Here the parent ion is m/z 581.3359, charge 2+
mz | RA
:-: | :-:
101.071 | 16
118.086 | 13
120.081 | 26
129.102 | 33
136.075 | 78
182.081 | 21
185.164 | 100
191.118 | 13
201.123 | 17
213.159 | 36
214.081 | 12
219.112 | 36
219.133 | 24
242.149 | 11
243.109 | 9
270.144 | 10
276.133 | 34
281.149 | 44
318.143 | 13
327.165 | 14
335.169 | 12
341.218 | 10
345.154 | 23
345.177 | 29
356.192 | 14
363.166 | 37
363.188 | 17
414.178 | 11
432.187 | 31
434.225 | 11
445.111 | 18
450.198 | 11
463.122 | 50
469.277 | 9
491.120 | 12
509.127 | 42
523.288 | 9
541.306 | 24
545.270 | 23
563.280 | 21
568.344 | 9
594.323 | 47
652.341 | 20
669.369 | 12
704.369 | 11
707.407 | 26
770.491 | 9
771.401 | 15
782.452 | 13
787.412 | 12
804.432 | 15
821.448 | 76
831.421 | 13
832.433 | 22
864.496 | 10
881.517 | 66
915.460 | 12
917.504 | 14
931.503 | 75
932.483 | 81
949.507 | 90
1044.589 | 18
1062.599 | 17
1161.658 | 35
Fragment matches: [(118.086, "y1 +V"), (281.149, "y2 +Y"), (594.323, "y5 +KGQ"), (707.407, "y6 +L"), (821.448, "y7 +N"), (949.507, "y8 +Q"), (1062.599, "y9 +L"), (213.159, "b2 +VL"), (341.218, "b3 +Q"), (568.344, "b5 +NL"), (881.517, "b8 +KGQ"), (1044.589, "b9 +Y"), (932.483, "y8-NH3"), (523.288, "y9-NH3^2"), (864.496, "b8-NH3"), (185.164, "a2"), (1161.658, "prec"), (242.149, "int(LQ)"), (243.109, "int(QN)"), (356.192, "int(LQN)"), (469.277, "int(LQNL)"), (101.071, "imm. Q"), (136.075, "imm. Y")]
Top hit: VLQNLKGQYV
Certainty: 0.99
Theoretical neutral mass: 1160.6554 Da; Error: +1.6 ppm; Share of listed intensity explained: 49%; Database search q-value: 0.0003; Protein: Nucleolar protein 9 (NOP9, Q86U38); Protein positions: 544-553; Observed mass: 1160.657 Da

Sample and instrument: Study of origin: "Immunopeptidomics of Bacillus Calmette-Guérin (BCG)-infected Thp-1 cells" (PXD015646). Sample conditions: organism: Homo sapiens infected with Mycobacterium bovis BCG; strain: THP-1; material: macrophage-like cells (PMA-differentiated); treatment: infection with BCG-GFP; extract: HLA class I-bound peptides (W6/32 immunoprecipitation); fraction: pooled odd HPLC fractions. No protease digestion was performed before the peptides were measured. MS/MS acquired on Orbitrap Fusion Lumos.